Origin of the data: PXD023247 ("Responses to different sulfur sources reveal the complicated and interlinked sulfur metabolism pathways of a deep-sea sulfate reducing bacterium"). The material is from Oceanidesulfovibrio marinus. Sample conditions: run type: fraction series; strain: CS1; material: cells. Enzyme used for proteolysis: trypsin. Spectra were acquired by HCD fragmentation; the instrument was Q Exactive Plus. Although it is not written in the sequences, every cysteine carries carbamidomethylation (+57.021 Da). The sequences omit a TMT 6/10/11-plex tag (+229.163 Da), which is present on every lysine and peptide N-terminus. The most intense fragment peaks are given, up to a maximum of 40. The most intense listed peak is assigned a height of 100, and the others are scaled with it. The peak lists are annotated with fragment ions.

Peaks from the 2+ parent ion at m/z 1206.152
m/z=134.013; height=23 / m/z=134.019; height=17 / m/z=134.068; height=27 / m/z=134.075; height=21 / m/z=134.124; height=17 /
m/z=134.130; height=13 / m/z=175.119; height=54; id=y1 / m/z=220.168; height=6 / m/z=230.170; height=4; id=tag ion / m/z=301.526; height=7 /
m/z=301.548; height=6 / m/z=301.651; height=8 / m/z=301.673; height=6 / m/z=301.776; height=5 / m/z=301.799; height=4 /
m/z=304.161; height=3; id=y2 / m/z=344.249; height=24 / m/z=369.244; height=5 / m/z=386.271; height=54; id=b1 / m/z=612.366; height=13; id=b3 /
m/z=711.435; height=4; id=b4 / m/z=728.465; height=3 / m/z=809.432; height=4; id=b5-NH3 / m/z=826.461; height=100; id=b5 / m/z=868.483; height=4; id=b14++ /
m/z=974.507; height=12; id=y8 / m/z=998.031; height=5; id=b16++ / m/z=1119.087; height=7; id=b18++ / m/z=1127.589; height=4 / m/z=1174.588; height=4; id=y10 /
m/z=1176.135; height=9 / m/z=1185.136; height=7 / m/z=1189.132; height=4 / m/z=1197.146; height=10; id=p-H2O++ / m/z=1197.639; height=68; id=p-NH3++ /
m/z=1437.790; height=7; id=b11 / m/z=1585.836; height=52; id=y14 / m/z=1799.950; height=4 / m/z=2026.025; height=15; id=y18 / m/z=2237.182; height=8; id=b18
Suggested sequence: RPEVDAQLVAENIAMQLER
Match confidence: 0.99
PTMs: only the fixed ones
Elemental formula: C100[13C]4H176N29[15N]O33S
Bonds covered: 10 of 18
Observed mass: 2410.289 Da
Stretches of unproven order: P2-E3, A6-V9, A10-E11, N12-A14, M15-Q16